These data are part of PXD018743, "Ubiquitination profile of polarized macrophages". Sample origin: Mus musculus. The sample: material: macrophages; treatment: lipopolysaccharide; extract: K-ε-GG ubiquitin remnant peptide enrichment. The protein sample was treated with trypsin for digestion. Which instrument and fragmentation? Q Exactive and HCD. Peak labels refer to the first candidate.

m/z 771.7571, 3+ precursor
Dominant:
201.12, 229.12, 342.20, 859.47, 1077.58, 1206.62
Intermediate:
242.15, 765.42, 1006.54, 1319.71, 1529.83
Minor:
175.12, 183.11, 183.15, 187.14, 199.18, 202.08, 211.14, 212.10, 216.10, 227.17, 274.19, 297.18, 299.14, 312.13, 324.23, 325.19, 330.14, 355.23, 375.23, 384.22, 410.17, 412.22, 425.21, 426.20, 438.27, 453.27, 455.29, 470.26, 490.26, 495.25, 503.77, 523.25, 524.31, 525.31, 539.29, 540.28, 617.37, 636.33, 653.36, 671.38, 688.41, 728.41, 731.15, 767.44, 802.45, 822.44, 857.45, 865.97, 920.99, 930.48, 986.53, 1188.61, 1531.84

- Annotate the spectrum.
  229.12 (b2), 201.12 (a2), 342.20 (b3), 1206.62 (y10), 859.47 (y7), 1077.58 (y9), 1006.54 (y8), 1319.71 (y11), 765.42 (y13^2), 1529.83 (y13), 242.15 (int(LQ)), 175.12 (y1), 199.18 (int(II-CO)), 375.23 (y3), 211.14 (int(PL)), 920.99 (y16-H2O^2), 455.29 (b4), 802.45 (y6), 183.15 (int(PL-CO)), 227.17 (int(II)), 688.41 (y5), 216.10 (int(QS)), 617.37 (y4), 986.53 (y17^2), 453.27 (int(PLLE)), 865.97 (y15^2), 1188.61 (y10-H2O), 412.22 (int(SNPL)), 355.23 (int(ILQ)), 539.29 (y9^2), 330.14 (int(QSN)), 822.44 (y14^2), 857.45 (y15-NH3^2), 325.19 (int(NPL)), 524.31 (int(PLLEA)), 212.10 (int(NP)), 324.23 (int(PLL)), 202.08 (int(SN)), 503.77 (y8^2), 312.13 (int(QSN-H2O)), 438.27 (int(NPLL)), 671.38 (y5-NH3), 274.19 (y2), 299.14 (int(SNP))

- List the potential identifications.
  {"DIILQSNPLLEAFGNAK[GG]TVR": "99%"}

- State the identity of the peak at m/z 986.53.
  At m/z 986.53: y17^2, corresponding to the last 17 residues (LQSNPLLEAFGNAKTVR), charge 2+.